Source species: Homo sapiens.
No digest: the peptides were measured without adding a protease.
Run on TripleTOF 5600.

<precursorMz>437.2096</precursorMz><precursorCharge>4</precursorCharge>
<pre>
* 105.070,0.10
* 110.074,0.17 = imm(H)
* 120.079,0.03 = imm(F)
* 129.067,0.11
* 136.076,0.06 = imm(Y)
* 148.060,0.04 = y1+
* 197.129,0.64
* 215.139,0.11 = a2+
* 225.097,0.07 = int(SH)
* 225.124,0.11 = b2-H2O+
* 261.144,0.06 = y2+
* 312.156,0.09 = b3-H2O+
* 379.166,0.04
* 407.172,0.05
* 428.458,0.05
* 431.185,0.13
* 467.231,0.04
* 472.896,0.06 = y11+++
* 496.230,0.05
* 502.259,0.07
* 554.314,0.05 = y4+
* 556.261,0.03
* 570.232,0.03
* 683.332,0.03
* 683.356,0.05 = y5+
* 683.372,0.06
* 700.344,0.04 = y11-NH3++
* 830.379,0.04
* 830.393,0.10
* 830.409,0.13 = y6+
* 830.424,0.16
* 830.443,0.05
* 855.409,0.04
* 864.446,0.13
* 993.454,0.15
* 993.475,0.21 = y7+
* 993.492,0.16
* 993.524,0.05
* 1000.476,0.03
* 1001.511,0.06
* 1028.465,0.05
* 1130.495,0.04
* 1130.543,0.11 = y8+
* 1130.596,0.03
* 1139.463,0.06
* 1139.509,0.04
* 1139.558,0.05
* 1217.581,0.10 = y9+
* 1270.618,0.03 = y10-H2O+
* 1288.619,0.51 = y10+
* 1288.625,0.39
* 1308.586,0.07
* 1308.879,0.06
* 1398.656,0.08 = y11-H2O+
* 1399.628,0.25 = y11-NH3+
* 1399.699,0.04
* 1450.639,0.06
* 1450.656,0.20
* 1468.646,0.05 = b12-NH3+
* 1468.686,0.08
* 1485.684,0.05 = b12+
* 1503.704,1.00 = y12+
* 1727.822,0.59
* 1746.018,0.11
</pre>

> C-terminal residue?
Glutamate, written E.

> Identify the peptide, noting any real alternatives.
{"EISQASHYFERHLE": "99%"}

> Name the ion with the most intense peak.
m/z 1503.704 is assigned as y12+, that is, the last 12 residues (SQASHYFERHLE), charge 1+.

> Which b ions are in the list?
b12.

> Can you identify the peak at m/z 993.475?
The peak at m/z 993.475 is the ion y7+, which here means the last 7 residues (YFERHLE), charge 1+.

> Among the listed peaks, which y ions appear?
y1, y2, y4, y5, y6, y7, y8, y9, y10, y11 and y12.